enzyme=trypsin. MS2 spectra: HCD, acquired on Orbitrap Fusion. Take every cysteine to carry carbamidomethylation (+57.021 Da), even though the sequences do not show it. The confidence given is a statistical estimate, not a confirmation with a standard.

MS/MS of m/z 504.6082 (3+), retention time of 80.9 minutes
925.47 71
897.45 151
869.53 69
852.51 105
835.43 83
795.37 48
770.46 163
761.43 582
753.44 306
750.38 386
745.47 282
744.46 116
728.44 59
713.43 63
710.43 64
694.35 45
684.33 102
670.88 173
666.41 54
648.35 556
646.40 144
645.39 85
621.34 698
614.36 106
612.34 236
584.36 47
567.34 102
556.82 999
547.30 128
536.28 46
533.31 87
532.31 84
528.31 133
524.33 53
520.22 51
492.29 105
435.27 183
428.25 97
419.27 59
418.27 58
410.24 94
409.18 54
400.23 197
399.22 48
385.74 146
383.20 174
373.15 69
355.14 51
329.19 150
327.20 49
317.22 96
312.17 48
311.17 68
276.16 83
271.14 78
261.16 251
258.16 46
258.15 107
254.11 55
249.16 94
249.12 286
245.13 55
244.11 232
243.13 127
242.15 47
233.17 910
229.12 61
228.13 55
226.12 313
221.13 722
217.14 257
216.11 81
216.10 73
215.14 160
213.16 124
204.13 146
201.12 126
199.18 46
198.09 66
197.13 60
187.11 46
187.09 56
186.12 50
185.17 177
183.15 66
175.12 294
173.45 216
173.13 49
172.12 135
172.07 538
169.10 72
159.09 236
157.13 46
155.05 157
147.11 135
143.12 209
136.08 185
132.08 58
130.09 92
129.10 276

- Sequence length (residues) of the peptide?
  Length: 14 residues.

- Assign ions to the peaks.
    155.05 b2-NH3
  159.09 Imm-W
  172.07 b2
  175.12 y1
  254.11 b3-NH3
  271.14 b3
  329.19 y3
  355.14 internal-EGW-H2O
  373.15 internal-EGW
  385.74 y7^2
  435.27 y8^2
  528.31 y9^2
  556.82 y10^2
  567.34 y5-NH3
  584.36 y5
  612.34 y11-H2O^2
  621.34 y11^2
  666.41 y6-NH3
  670.88 y12^2
  753.44 y7-NH3
  770.46 y7
  852.51 y8-NH3
  869.53 y8

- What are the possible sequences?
  GNVEGWVSVVRPGR (0.99)
Probable co-eluting peptide: TFITFPQR (2+, m/z 505.28): b2 249.12, y3 400.23, y4 547.30, y5 648.35, y6 761.43, b7 835.43